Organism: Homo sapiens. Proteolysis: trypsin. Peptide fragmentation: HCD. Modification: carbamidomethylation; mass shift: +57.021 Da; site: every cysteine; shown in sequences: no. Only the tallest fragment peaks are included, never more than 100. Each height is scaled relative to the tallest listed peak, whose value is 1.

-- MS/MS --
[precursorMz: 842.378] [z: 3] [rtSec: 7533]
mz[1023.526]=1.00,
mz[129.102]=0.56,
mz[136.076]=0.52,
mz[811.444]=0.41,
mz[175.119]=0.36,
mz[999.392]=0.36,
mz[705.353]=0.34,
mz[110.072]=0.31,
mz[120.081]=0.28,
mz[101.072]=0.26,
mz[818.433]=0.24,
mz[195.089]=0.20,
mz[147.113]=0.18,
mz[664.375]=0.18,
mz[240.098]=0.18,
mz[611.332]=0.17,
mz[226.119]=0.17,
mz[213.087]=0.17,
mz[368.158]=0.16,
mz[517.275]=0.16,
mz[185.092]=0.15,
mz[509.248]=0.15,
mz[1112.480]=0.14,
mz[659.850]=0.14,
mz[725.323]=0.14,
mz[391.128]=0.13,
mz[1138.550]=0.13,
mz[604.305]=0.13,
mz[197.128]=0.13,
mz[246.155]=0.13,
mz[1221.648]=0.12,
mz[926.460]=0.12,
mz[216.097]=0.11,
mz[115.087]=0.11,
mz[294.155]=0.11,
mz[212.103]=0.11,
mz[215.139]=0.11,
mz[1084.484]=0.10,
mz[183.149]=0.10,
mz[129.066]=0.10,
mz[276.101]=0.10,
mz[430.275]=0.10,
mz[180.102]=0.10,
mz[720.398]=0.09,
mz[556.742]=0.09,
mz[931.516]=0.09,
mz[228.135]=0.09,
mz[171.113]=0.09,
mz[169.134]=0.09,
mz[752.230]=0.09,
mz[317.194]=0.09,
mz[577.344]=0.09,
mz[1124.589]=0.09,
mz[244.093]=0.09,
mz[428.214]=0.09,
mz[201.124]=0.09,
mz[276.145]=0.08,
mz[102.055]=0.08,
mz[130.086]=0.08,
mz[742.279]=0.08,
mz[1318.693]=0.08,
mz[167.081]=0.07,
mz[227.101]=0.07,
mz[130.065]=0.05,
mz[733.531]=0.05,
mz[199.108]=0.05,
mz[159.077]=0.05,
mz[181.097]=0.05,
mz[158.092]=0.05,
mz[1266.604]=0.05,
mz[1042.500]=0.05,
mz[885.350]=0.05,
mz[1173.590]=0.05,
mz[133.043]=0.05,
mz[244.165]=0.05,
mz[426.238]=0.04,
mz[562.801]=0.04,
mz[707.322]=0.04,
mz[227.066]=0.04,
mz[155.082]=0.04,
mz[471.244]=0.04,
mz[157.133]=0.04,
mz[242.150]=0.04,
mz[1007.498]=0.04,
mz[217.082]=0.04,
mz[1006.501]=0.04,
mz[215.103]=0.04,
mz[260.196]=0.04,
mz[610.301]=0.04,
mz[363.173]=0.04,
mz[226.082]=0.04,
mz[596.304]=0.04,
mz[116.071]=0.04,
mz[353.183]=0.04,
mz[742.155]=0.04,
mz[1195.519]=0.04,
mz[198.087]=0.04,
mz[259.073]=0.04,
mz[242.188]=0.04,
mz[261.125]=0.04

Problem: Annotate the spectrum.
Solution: y1 +R (175.119); y2 +A (246.155); y3 +A (317.194); y4 +L (430.275); y5 +F (577.344); y6 +S (664.375); y7 +F (811.444); y8 +D (926.460); y9 +P (1023.526); y10 +D (1138.550); y11 +Q (1266.604); y12^2 +M[Oxidation] (707.322); b2 +HG (195.089); b3 +V (294.155); b5 +SQ (509.248); b6 +T (610.301); b7 +D (725.323); b8 +C (885.350); b9 +N (999.392); b10 +I (1112.480); b10^2 (556.742); y1-17 (158.092); y9-17 (1006.501); b3-18 (276.145); b4-18 (363.173); b11-64 (1195.519); a10 (1084.484); int. M[Oxidation]QD (391.128); Imm-Q (101.072); Imm-H (110.072); Imm-F (120.081); Imm-C(cam) (133.043); y9-17 13C (1007.498)

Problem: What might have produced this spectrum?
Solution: HGVSQTDCNIM[Oxidation]QDPDFSFLAAR, 99%

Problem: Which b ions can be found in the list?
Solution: b2, b3, b5, b6, b7, b8, b9 and b10.

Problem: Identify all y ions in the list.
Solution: y1, y2, y3, y4, y5, y6, y7, y8, y9, y10, y11 and y12.

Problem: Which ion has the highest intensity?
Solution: At m/z 1023.526: y9, corresponding to the last 9 residues (PDFSFLAAR), charge 1+.